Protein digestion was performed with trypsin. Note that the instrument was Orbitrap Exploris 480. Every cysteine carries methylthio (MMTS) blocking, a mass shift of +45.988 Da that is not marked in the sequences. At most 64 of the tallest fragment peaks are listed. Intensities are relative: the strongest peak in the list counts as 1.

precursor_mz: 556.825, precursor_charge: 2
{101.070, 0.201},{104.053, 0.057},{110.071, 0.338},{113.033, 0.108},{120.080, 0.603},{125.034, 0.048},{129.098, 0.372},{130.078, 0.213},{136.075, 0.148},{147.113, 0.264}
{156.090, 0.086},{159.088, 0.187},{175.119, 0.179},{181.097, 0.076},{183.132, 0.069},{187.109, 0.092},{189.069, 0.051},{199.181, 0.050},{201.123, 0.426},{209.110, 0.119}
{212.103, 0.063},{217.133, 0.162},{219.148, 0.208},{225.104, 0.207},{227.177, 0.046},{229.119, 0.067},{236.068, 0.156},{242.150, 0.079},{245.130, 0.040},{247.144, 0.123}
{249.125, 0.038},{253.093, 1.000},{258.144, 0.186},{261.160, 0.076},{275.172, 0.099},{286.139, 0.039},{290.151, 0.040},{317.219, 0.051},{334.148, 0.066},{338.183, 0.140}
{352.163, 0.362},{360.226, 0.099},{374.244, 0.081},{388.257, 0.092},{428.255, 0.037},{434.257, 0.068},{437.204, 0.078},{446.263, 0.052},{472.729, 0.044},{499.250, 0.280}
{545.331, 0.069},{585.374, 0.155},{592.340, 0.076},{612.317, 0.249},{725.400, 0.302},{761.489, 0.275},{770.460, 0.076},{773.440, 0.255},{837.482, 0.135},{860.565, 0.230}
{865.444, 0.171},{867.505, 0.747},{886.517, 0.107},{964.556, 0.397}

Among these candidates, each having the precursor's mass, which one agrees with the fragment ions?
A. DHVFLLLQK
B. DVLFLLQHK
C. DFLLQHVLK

Candidate A: DHVFLLLQK. Matched b and y ions by option: 9 for A, 1 for B and 1 for C.

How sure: 99%
Fragment matches:
mz,ion
101.070,Q immonium
110.071,H immonium
120.080,F immonium
147.113,y1
253.093,b2
258.144,y2-NH3
275.172,y2
334.148,b3-H2O
352.163,b3
360.226,int. VFL
374.244,int. FLL
388.257,y3
612.317,b5
725.400,b6
761.489,y6
860.565,y7